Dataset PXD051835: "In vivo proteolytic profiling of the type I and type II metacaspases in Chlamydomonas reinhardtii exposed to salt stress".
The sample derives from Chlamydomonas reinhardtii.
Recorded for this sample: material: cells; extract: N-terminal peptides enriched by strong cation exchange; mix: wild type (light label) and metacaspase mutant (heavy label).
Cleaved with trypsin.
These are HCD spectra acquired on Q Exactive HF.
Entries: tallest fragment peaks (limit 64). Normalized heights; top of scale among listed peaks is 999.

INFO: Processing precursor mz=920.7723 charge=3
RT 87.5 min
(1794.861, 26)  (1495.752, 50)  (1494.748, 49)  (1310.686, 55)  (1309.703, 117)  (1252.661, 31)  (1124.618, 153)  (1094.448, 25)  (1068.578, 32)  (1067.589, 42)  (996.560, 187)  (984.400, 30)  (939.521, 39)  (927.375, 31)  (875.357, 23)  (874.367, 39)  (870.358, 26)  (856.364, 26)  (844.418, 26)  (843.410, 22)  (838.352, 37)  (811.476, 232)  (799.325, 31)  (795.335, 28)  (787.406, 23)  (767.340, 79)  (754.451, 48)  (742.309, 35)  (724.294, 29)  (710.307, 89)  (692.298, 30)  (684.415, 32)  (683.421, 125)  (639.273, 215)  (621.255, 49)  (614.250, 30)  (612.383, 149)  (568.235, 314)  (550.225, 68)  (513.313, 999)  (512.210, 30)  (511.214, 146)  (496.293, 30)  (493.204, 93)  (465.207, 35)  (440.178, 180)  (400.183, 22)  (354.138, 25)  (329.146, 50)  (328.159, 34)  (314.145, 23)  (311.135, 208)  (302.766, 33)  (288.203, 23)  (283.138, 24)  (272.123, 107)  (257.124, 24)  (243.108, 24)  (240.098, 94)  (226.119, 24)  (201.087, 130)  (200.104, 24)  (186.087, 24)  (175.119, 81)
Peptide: (-17.03)-QQAEAGAAGAGAGGGEGQGQGAGQGAAVPQLR (firm)
Chemical formula: C111H178N40O43
Precursor error: -0.8 ppm
Explained intensity: 85%
Source protein: Methyltransferase type 11 domain-containing protein (CHLRE_03g156400v5, A0A2K3DW21)
Position in protein: 335-366
Protein's organism: Chlamydomonas reinhardtii
Residues the ladder does not order: Q1-Q2, A10-A12, G13-Q18, P29-Q30
Ion assignments:
| m/z | ion |
|---|---|
| 175.119 | y1 |
| 288.203 | y2 |
| 513.313 | y4 |
| 612.383 | y5 |
| 683.421 | y6 |
| 754.451 | y7 |
| 811.476 | y8 |
| 939.521 | y9 |
| 996.560 | y10 |
| 1067.589 | y11 |
| 1124.618 | y12 |
| 1252.661 | y13 |
| 1309.703 | y14 |
| 1794.861 | y20 |
| 240.098 | b2 |
| 311.135 | b3 |
| 440.178 | b4 |
| 511.214 | b5 |
| 568.235 | b6 |
| 639.273 | b7 |
| 710.307 | b8 |
| 767.340 | b9 |
| 496.293 | y4-17 |
| 493.204 | b5-18 |
| 550.225 | b6-18 |
| 621.255 | b7-18 |
| 692.298 | b8-18 |
| 283.138 | a3 |
| 186.087 | GQ internal |
| 200.104 | QA internal |
| 201.087 | AE internal |
| 226.119 | PQ internal |
| 243.108 | GQG internal |
| 257.124 | QGA internal |
| 272.123 | AEA internal |
| 314.145 | QGQ internal |
| 328.159 | QGAA internal |
| 329.146 | QAE internal |
| 400.183 | QAEA internal |